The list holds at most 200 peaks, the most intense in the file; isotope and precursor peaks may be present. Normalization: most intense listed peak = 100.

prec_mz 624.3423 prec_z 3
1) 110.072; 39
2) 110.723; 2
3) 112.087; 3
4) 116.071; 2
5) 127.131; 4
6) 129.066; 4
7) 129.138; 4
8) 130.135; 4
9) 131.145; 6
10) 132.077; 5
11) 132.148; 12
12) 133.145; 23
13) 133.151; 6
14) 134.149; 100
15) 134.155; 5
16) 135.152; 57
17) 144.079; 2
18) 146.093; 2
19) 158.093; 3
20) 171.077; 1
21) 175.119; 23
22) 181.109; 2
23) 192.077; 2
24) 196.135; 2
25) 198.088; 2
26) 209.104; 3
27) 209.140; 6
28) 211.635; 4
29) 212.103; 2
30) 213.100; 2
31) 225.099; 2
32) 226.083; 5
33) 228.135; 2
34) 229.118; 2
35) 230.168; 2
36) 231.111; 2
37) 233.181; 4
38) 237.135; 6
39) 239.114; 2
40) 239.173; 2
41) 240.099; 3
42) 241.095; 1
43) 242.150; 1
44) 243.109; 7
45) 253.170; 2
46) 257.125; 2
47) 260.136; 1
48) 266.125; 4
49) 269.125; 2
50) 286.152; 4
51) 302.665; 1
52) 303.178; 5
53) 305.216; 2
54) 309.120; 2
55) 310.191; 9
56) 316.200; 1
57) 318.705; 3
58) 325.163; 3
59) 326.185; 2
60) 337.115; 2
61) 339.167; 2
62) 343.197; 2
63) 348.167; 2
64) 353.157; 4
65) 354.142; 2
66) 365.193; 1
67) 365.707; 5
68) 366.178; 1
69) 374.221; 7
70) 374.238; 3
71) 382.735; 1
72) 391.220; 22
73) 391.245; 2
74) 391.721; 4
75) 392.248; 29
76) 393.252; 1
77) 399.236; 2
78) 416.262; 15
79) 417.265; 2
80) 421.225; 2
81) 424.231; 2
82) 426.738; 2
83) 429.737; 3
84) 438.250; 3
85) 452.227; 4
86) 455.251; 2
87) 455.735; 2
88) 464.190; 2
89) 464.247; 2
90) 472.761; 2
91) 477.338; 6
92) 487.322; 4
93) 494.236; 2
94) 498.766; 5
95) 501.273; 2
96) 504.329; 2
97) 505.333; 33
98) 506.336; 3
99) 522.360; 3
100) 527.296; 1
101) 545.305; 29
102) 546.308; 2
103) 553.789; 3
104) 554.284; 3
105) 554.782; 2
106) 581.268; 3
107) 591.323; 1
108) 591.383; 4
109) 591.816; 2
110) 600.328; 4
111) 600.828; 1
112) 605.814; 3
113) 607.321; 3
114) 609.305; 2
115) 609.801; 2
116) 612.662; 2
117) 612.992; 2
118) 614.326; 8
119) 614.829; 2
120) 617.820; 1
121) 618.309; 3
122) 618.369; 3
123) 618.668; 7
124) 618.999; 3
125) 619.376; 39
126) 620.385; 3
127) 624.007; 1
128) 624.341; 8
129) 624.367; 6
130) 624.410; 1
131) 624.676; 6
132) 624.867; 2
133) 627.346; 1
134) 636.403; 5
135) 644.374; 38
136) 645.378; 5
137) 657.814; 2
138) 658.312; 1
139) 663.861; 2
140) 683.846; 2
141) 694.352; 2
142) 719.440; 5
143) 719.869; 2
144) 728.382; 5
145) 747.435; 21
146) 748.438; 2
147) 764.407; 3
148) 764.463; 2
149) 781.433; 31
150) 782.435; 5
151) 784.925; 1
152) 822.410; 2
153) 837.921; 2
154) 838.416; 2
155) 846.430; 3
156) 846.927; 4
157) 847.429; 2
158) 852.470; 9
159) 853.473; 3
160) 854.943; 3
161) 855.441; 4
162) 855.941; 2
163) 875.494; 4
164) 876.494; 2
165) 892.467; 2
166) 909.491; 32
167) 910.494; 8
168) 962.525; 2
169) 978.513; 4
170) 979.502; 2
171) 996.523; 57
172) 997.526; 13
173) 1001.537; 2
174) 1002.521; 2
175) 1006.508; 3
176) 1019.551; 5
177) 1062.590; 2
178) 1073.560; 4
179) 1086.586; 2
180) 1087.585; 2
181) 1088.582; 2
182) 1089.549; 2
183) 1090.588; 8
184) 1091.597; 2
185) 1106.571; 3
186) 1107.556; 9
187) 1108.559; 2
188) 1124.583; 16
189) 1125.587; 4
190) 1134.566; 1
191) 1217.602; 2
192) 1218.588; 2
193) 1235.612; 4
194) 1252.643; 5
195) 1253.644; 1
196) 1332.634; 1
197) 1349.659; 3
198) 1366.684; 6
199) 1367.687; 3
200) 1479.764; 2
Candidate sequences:
1. [+304.2071]-SINQQSGAHVELQR | 99%
PTMs: a TMTpro tag on the N-terminus
Monoisotopic mass: 1869.9982 Da
Explained intensity: 81%
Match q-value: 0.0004
Source protein: Far upstream element (FUSE) binding protein 3 (Fubp3, Q3TIX6)
Residues: 379-392
Protein's organism: Mus musculus
Measured neutral mass: 1870.005 Da
Peak identities: 134.149 = reporter ion; 135.152 = reporter ion; 996.523 = y9; 619.376 = b3; 110.072 = imm. H; 644.374 = y5; 505.333 = b2; 909.491 = y8; 781.433 = y6; 392.248 = b1; 545.305 = y4; 175.119 = y1; 133.145 = reporter ion; 391.220 = y6++; 747.435 = b4; 1124.583 = y10; 416.262 = y3; 997.526 = y9 isotope; 132.148 = reporter ion; 852.470 = y7; 1107.556 = y10-NH3; 1090.588 = b8; 614.326 = b9++; 910.494 = y8 isotope; 624.341 = precursor+++; 618.668 = precursor-NH3+++; 243.109 = internal-NQ; 131.145 = reporter ion; 1366.684 = y12; 624.676 = precursor+++ isotope; 133.151 = reporter ion; 237.135 = internal-HV; 209.140 = internal-HV-CO; 477.338 = a2; 782.435 = y6 isotope; 1252.643 = y11; 645.378 = y5 isotope; 134.155 = reporter ion; 1019.551 = b7; 498.766 = y9++; 303.178 = y2; 728.382 = b11++; 719.440 = a4; 487.322 = b2-H2O; 266.125 = internal-GAH; 130.135 = reporter ion; 978.513 = y9-H2O; 875.494 = b5; 353.157 = internal-SGAH; 129.138 = reporter ion; 1125.587 = y10 isotope; 391.721 = y6++ isotope; 127.131 = reporter ion; 591.383 = a3; 286.152 = y2-NH3; 129.066 = internal-GA; 1235.612 = y11-NH3; 1073.560 = b8-NH3; 618.309 = y11-NH3++; 506.336 = b2 isotope; 158.093 = y1-NH3; 112.087 = imm. R-NH3; 1106.571 = y10-H2O; 1349.659 = y12-NH3; 209.104 = internal-AH; 853.473 = y7 isotope; 554.284 = y10-NH3++; 605.814 = b9-NH3++; 618.999 = precursor-NH3+++ isotope; 553.789 = y10-H2O++; 620.385 = b3 isotope; 764.407 = y6-NH3; 1367.687 = y12 isotope; 181.109 = internal-AH-CO; 426.738 = y7++; 979.502 = y9-NH3; 1091.597 = b8 isotope; 663.861 = b10++; 455.251 = y8++; 748.438 = b4 isotope; 1108.559 = y10-NH3 isotope; 348.167 = internal-HVE-H2O; 719.869 = b11-NH3++; 257.125 = internal-QQ; 228.135 = internal-IN; 892.467 = y8-NH3; 546.308 = y4 isotope; 962.525 = b6; 1002.521 = b7-NH3; 305.216 = whole tag; 1479.764 = y13; 683.846 = y12++; 399.236 = y3-NH3; 876.494 = b5 isotope; 229.118 = internal-VE; 417.265 = y3 isotope; 614.829 = b9++ isotope; 554.782 = y10-NH3++ isotope; 1001.537 = b7-H2O; 1062.590 = a8; 627.346 = y5-NH3; 784.925 = b12++; 365.193 = internal-GAHV; 366.178 = internal-HVE; 527.296 = y4-H2O; 393.252 = b1 isotope; 617.820 = y11-H2O++; 242.150 = internal-LQ; 1253.644 = y11 isotope

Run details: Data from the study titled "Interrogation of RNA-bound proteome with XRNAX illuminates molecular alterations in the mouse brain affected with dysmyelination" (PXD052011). Organism of origin: Mus musculus. The study used XRNAX RNA-protein interactome capture after UV crosslinking of mouse brain homogenates to profile RNA-bound proteins in dysmyelinated (shiverer) brain compared with wild type, alongside whole brain proteomics. Homogenization by cryo-pulverization or Dounce homogenization was also compared. Samples were TMT-multiplexed, so each run holds several conditions. Trizol phase separation; XRNAX interphase extraction after 254 nm UV crosslinking, silica purification, RNase A; trypsin digestion, on-column TMT labelling, high-pH fractionation; nano-LC PepMap C18, Q Exactive HF-X, HCD, data-dependent acquisition. Sample conditions: material: whole brain. The digesting enzyme was trypsin. Spectra were recorded on Q Exactive HF-X using HCD fragmentation.